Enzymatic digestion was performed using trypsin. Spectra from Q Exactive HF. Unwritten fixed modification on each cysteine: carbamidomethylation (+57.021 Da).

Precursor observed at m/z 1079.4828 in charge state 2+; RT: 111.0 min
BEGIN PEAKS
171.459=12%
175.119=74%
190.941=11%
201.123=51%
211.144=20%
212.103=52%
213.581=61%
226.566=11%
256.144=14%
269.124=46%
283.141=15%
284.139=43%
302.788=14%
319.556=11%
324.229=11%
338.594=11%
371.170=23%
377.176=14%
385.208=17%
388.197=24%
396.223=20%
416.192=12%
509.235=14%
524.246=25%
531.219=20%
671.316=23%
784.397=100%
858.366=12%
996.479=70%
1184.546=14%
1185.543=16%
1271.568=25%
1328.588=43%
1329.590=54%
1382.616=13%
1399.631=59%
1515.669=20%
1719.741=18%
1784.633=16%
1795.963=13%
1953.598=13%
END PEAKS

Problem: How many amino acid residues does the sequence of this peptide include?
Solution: Number of residues: 20.

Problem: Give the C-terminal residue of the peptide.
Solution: Arginine, written R.

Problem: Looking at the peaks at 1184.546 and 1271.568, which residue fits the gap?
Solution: The observed gap, 87.022, agrees with the residue mass of serine (S), 87.032.

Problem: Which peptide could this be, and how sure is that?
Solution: DIPNGFDAGSGMPDIFFSDR [near certain, 99%]

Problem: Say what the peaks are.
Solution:
175.119: y1
201.123: a2
211.144: IP internal
212.103: PN internal
269.124: PNG internal
377.176: y3
416.192: PNGF internal
524.246: y4
531.219: PNGFD internal
671.316: y5
784.397: y6
996.479: y8
1184.546: y10
1185.543: y10 13C
1271.568: y11
1328.588: y12
1329.590: y12 13C
1382.616: y13-17
1399.631: y13

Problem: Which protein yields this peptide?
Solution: Enhancer of mRNA-decapping protein 3 (EDC3, P39998), residues 466 to 485.